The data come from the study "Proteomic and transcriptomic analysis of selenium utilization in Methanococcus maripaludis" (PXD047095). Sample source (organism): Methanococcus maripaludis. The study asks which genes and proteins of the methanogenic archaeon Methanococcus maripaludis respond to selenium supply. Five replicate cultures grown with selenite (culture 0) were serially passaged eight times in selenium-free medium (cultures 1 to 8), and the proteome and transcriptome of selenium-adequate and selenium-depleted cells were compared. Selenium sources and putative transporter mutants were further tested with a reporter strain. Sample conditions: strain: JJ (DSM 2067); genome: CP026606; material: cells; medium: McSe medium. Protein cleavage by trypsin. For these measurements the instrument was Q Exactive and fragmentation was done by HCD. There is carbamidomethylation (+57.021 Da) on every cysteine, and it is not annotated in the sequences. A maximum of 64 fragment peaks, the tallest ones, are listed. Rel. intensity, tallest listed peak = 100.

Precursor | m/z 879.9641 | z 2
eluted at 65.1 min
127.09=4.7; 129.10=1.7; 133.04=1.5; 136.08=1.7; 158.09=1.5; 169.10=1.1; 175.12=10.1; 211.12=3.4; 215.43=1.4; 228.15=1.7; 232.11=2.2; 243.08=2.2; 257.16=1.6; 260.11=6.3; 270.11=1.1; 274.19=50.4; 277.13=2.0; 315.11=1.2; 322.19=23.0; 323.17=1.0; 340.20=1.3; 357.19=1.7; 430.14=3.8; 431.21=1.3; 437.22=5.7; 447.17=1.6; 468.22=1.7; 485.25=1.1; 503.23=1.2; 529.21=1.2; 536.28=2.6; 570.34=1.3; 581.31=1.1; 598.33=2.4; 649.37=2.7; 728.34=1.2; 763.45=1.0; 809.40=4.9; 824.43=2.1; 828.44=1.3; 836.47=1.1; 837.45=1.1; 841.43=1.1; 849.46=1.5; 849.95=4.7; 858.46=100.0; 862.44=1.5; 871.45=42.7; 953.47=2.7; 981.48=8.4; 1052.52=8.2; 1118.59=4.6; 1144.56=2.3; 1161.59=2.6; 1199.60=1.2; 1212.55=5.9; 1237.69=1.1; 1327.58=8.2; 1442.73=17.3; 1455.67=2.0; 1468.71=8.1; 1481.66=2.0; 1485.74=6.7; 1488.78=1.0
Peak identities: 175.12: y1 +R; 274.19: y2 +V; 1161.59: y9; 581.31: y9++; 228.15: b2 +AR; 357.19: b3 +E; 485.25: b4 +Q; 598.33: b5 +L; 824.43: b7 +PE; 953.47: b8 +E; 1199.60: b10 +VF; 1485.74: b12 +K[+43.0058]D; 158.09: y1-NH3; 257.16: y2-NH3; 1144.56: y9-NH3; 211.12: b2-NH3; 468.22: b4-NH3; 1468.71: b12-NH3; 570.34: a5; 871.45: precursor-NH3++
Call: AREQLPEEVFK[+43.0058]DVR (confidence 90%)
Mods: carbamylation on K11
Calculated mass: 1757.9060 Da
Error: +4.3 ppm
Matched intensity: 37%
Cleavages seen: 9 of 13
Organism: Methanococcus maripaludis
Precursor neutral mass: 1757.914 Da